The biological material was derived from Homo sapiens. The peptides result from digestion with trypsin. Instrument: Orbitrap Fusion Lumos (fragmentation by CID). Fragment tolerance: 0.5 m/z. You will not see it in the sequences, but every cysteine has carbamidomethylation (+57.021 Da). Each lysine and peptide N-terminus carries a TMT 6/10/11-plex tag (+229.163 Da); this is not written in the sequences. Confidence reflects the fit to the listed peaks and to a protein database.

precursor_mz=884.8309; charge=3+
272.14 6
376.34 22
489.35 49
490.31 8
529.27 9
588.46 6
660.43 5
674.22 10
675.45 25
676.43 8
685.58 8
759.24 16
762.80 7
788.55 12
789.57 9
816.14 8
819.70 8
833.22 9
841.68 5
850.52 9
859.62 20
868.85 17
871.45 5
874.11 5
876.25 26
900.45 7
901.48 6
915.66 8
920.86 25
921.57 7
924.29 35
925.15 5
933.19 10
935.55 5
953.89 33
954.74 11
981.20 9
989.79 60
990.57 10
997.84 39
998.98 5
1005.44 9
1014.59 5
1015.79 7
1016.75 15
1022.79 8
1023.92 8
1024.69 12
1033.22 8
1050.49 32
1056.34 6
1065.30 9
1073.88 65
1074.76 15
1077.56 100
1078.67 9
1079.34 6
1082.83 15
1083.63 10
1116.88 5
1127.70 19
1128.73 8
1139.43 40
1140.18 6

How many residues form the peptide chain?
Its length is 19 residues.

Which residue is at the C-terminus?
K (lysine).

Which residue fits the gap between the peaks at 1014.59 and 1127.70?
The gap comes to 113.11. The residue that fits is leucine or isoleucine (L/I), residue mass 113.08.

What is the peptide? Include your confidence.
* SIENNLNLNQFNSFISVIK, firm

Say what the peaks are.
y1	376.34
y2	489.35
y2 isotope	490.31
y3	588.46
y4	675.45
y4 isotope	676.43
b10^2	685.58
b11^2	759.24
y5	788.55
b12^2	816.14
b13-H2O^2	850.52
b13^2	859.62
b6	900.45
b14^2	933.19
y6	935.55
b15^2	989.79
b7	1014.59
y7	1022.79
b16^2	1033.22
b17-H2O^2	1073.88
b17^2	1082.83
b8	1127.70
b8 isotope	1128.73
b18^2	1139.43

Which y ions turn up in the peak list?
y1, y2, y3, y4, y5, y6 and y7.

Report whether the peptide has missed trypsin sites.
Missed cleavages: none.

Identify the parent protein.
SCY1-like protein 2 (SCYL2, Q6P3W7), residues 578 to 596.